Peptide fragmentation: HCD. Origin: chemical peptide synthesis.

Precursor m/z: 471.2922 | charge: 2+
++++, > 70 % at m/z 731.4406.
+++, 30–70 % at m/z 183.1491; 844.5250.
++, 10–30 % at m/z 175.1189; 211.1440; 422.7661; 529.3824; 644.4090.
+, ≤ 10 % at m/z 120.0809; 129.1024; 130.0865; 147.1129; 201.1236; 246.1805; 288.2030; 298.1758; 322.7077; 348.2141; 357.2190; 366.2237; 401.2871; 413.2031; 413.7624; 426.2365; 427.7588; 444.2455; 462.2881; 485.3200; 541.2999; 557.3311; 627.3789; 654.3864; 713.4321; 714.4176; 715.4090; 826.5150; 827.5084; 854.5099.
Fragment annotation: 175.1189 = y1+ +R, 288.2030 = y2+ +L, 401.2871 = y3+ +L, 529.3824 = y4+ +K, 644.4090 = y5+ +D, 322.7077 = y5++, 731.4406 = y6+ +S, 366.2237 = y6++, 844.5250 = y7+ +L, 422.7661 = y7++, 211.1440 = b2+ +PL, 298.1758 = b3+ +S, 413.2031 = b4+ +D, 541.2999 = b5+ +K, 654.3864 = b6+ +L, 627.3789 = y5-NH3+, 713.4321 = y6-H2O+, 714.4176 = y6-NH3+, 357.2190 = y6-H2O++, 826.5150 = y7-H2O+, 413.7624 = y7-H2O++, 183.1491 = a2+, 462.2881 = p-H2O++, 201.1236 = LS internal, 444.2455 = LSDK internal
Best hit: PLSDKLLR [high]
Modified residues: none
Molecular formula: C42H76N12O12
Calculated mass: 940.5706 Da
Mass error: -0.8 ppm
Explained intensity: 92%
Cleavages seen: 7 of 7
Neutral mass: 940.570 Da
Stretches of unproven order: none